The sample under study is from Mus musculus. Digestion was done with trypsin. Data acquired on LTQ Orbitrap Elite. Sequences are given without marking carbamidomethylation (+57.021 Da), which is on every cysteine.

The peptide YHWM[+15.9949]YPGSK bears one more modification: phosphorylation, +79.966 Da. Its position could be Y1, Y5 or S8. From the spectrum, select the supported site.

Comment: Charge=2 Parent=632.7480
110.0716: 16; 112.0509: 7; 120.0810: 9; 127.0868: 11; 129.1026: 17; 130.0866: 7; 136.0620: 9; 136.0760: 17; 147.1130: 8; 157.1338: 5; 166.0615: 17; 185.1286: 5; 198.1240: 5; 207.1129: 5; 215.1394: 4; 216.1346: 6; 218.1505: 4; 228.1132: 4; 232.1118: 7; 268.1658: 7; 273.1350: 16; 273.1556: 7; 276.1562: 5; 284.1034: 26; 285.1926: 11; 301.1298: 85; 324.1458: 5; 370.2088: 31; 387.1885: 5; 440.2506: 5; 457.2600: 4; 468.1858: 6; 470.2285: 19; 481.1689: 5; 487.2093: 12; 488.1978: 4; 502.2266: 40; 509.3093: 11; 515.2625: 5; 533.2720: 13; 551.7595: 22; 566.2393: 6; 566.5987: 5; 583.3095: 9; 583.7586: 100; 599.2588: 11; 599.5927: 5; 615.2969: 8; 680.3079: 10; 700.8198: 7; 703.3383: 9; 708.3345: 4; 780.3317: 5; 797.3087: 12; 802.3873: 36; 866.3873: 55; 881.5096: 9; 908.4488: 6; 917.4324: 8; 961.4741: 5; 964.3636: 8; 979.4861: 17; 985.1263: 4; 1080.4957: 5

Position of the modification: S8. Written out: YHWM[+15.9949]YPGS[+79.9663]K. A fit to y4+ at 468.1858 and b5+ at 797.3087 is obtained with S8 and not with Y5. Modification at S8 explains b2+ at 301.1298, b3+ at 487.2093 and b5+ at 797.3087; modification at Y1 does not.

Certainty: very strong, 99%
Explained peaks: 110.0716 imm H, 129.1026 y1-H2O+, 130.0866 y1-NH3+, 136.0760 imm Y, 147.1130 y1+, 216.1346 y2-H3PO4+, 273.1350 a2+, 273.1556 y3-H3PO4+, 301.1298 b2+, 324.1458 int. HW, 370.2088 y4-H3PO4+, 468.1858 y4+, 487.2093 b3+, 502.2266 y8-H3PO4++, 533.2720 y5-H3PO4+, 583.7586 prec-H3PO4++, 680.3079 y6-H3PO4+, 797.3087 b5+, 866.3873 y7-H3PO4+, 964.3636 y7+